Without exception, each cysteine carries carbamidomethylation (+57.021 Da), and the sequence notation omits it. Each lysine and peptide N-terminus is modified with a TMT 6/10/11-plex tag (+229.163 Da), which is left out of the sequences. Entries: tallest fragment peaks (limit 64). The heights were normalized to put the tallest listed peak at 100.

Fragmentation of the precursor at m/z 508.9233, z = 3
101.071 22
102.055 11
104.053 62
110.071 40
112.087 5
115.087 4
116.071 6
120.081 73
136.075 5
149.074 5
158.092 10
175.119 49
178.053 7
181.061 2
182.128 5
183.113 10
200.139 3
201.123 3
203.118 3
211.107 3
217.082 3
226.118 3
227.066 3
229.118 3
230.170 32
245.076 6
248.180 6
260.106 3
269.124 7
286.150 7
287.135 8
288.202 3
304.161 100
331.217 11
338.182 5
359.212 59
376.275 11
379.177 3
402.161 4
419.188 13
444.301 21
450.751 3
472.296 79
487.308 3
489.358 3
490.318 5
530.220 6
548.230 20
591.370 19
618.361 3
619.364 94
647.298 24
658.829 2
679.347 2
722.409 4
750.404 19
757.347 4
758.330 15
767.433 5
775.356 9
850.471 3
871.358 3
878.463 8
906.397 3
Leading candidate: EIFMQVEDER
Probability correct: 99%
Modified residues: only the fixed ones | Elemental formula: C63[13C]4H106N15[15N]O22S | Calculated monoisotopic mass: 1523.7493 Da | Precursor error: -0.8 ppm | Share of listed intensity explained: 84% | Bonds covered: 9 of 9 | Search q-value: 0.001 | Protein: Myosin-10 (Myh10, Q61879)
Peak assignments: 101.071 -> imm Q | 102.055 -> imm E | 104.053 -> imm M | 112.087 -> imm R-NH3 | 120.081 -> imm F | 158.092 -> y(1)-NH3+ | 175.119 -> y(1)+ | 201.123 -> internal VE-CO | 211.107 -> internal VE-H2O | 217.082 -> internal ED-CO | 227.066 -> internal ED-H2O | 229.118 -> internal VE | 230.170 -> intact tag | 245.076 -> internal ED | 260.106 -> internal MQ | 286.150 -> y(2)-H2O+ | 287.135 -> y(2)-NH3+ | 304.161 -> y(2)+ | 331.217 -> a(1)+ | 359.212 -> b(1)+ | 379.177 -> y(6)-H2O++ | 402.161 -> y(3)-NH3+ | 419.188 -> y(3)+ | 444.301 -> a(2)+ | 472.296 -> b(2)+ | 530.220 -> y(4)-H2O+ | 548.230 -> y(4)+ | 591.370 -> a(3)+ | 619.364 -> b(3)+ | 647.298 -> y(5)+ | 722.409 -> a(4)+ | 750.404 -> b(4)+ | 757.347 -> y(6)-H2O+ | 758.330 -> y(6)-NH3+ | 775.356 -> y(6)+ | 850.471 -> a(5)+ | 878.463 -> b(5)+ | 906.397 -> y(7)+

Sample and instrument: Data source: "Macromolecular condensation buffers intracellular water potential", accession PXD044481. Sample from Mus musculus. Sample conditions: material: primary lung fibroblasts; tmt channels: control, hypoosmotic, hyperosmotic, low temperature, high temperature (duplicates) mixed in one run. Cleavage enzyme: trypsin. MS/MS on Q Exactive, fragmentation by HCD.